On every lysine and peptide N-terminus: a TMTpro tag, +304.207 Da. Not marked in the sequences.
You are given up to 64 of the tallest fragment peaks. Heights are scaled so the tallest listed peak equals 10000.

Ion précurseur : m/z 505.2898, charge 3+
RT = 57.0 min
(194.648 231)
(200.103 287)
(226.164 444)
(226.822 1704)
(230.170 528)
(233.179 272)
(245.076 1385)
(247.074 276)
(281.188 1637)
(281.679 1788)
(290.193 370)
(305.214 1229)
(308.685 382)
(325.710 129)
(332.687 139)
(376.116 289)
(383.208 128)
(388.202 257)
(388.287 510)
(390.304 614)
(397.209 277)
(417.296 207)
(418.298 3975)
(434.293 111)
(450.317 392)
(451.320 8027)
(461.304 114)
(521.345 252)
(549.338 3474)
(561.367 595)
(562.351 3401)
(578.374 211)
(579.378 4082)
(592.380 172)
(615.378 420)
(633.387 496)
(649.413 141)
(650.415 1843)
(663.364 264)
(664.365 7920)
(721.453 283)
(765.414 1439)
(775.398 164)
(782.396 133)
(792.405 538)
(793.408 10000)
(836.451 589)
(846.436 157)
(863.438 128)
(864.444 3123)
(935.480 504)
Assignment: LMDEAAQK
Posterior probability: 0.99
Molecular formula: C53[13C]14H114N12[15N]4O20S
Theoretical neutral mass: 1512.8467 Da
Share of listed intensity explained: 87%
Cleavages seen: 7 of 7
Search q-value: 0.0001
Order not shown by the fragments: none
Interpreted peaks: 200.103 is int. AQ, 226.164 is y1(2+), 245.076 is int. DE, 247.074 is int. MD, 281.679 is y2-NH3(2+), 290.193 is y2(2+), 305.214 is intact tag, 325.710 is y3(2+), 376.116 is int. MDE, 390.304 is a1, 418.298 is b1, 434.293 is y1-NH3, 451.320 is y1, 521.345 is a2, 549.338 is b2, 561.367 is y2-H2O, 562.351 is y2-NH3, 579.378 is y2, 633.387 is y3-NH3, 650.415 is y3, 664.365 is b3, 721.453 is y4, 765.414 is a4, 775.398 is b4-H2O, 793.408 is b4, 836.451 is a5, 846.436 is b5-H2O, 864.444 is b5, 935.480 is b6

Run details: The protein sample was treated with trypsin for digestion. Acquisition was done on Orbitrap Fusion Lumos.